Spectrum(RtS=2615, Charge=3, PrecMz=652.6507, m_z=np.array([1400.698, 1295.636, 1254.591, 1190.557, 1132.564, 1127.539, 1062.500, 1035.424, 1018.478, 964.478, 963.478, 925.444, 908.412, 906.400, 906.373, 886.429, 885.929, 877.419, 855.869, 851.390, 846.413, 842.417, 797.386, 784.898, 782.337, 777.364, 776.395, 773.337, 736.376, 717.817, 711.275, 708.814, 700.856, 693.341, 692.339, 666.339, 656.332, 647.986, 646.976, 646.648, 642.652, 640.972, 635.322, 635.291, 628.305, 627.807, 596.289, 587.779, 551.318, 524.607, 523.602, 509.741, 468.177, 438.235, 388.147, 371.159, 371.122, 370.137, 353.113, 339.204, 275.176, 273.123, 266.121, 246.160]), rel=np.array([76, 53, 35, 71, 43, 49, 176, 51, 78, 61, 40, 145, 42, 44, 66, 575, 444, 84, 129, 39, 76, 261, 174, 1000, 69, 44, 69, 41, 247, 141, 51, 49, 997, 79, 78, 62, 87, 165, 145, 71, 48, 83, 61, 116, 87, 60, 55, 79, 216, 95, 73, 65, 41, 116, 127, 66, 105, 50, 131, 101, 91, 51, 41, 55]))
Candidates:
1. GQSDPAPLQHQMDIYQK (0.99)
PTMs: none
Formula: C84H130N24O28S
Intensity explained: 69%
Neutral mass: 1954.930 Da
Peptide ends: one end was not made by the enzyme
Identified fragments: y13^2 784.898; y11^2 700.856; y15^2 M+1 886.429; y15^2 885.929; y14^2 842.417; y12^2 736.376; y4 551.318; y8 1062.500; y6 797.386; prec-NH3^3 646.976; y7 925.444; b4 388.147; y3 438.235; b4-NH3 371.122; internal PLQ 339.204; y2 275.176; b9-NH3 877.419; y11-NH3^2 692.339; y11 1400.698; prec-H2O^3 646.648; y9 1190.557; y13-NH3^2 776.395; internal SDPA 371.159; y5 666.339; b3 273.123; b4-H2O 370.137; y7-NH3 908.412; b5-NH3 468.177

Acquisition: The sample was obtained from Homo sapiens. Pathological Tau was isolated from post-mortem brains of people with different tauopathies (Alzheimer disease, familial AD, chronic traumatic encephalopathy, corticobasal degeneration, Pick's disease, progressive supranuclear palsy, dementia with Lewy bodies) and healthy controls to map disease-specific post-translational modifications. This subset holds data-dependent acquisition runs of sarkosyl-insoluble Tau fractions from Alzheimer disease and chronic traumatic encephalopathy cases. Recorded for this sample: material: cerebral cortex; clinical group: Alzheimer disease; extract: sarkosyl-insoluble fraction. The peptides come from proteins digested with trypsin. The measurements were made on timsTOF Pro.